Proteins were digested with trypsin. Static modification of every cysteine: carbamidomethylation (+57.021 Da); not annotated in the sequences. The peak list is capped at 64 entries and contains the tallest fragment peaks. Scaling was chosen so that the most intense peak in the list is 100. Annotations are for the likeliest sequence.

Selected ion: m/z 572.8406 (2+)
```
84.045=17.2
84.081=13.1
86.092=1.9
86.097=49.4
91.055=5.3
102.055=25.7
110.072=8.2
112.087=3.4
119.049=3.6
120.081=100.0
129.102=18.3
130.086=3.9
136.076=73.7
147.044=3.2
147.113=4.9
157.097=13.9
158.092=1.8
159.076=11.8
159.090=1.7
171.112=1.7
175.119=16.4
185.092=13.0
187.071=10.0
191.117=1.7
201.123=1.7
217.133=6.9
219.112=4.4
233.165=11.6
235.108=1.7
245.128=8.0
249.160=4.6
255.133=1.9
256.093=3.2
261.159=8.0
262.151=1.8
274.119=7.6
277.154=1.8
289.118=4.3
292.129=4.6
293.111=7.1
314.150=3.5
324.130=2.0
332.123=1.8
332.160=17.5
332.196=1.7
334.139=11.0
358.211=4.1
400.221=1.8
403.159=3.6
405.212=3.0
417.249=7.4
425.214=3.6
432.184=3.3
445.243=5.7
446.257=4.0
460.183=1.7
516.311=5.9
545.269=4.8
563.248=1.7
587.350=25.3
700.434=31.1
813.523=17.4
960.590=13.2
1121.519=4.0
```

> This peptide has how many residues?
The peptide has 10 residues.

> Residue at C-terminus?
Arginine [R].

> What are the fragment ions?
* 175.12 = y1
* 417.25 = y3
* 516.31 = y4
* 587.35 = y5
* 700.43 = y6
* 813.52 = y7
* 960.59 = y8
* 185.09 = b2
* 332.16 = b3
* 445.24 = b4
* 158.09 = y1-17
* 400.22 = y3-17
* 314.15 = b3-18
* 157.10 = a2
* 171.11 = int(AV)
* 217.13 = int(PF-28)
* 233.17 = int(FL-28)
* 245.13 = int(PF)
* 261.16 = int(FL)
* 358.21 = int(PFL)
* 84.05 = immonium E-18
* 86.10 = immonium L/I
* 102.06 = immonium E
* 112.09 = immonium R-17
* 120.08 = immonium F

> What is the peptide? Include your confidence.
{"SPFLLAVLER": "99%"}

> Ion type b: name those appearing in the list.
b2, b3 and b4.

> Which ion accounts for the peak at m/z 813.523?
m/z 813.523 is assigned as y7, that is, the last 7 residues (LLAVLER), charge 1+.

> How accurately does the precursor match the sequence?
The calculated m/z comes out at 572.8399, for an error of +1.3 ppm.